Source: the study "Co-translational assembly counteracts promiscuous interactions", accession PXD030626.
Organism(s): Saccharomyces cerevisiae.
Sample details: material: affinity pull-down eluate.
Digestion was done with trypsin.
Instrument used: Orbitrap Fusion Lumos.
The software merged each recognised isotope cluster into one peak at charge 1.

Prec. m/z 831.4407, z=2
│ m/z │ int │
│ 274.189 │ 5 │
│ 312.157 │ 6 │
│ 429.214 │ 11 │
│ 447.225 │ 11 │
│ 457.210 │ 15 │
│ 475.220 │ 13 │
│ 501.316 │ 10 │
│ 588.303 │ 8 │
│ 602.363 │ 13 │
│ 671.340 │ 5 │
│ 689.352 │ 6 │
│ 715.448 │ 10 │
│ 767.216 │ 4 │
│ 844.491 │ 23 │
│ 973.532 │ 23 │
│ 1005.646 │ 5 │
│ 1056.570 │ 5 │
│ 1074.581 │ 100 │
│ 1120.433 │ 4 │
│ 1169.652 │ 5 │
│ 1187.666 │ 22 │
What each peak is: 274.189 = y2, 312.157 = b3, 447.225 = a4, 457.210 = b4-H2O, 475.220 = b4, 501.316 = y4, 588.303 = b5, 602.363 = y5, 671.340 = b6-H2O, 689.352 = b6, 715.448 = y6, 844.491 = y7, 973.532 = y8, 1056.570 = y9-H2O, 1074.581 = y9, 1169.652 = y10-H2O, 1187.666 = y10
Candidate peptides: {"(-17.03)-QISYITEELTNIVR": "99%"}
Mods: cyclisation to pyroglutamate on the N-terminus
Elemental formula: C74H120N18O25
Calculated mass: 1660.8672 Da
Mass error: -0.2 ppm
Bonds covered: 9 of 13
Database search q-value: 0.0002
Neutral mass: 1660.867 Da
Stretches of unproven order: Q1-S3, N11-I12, V13-R14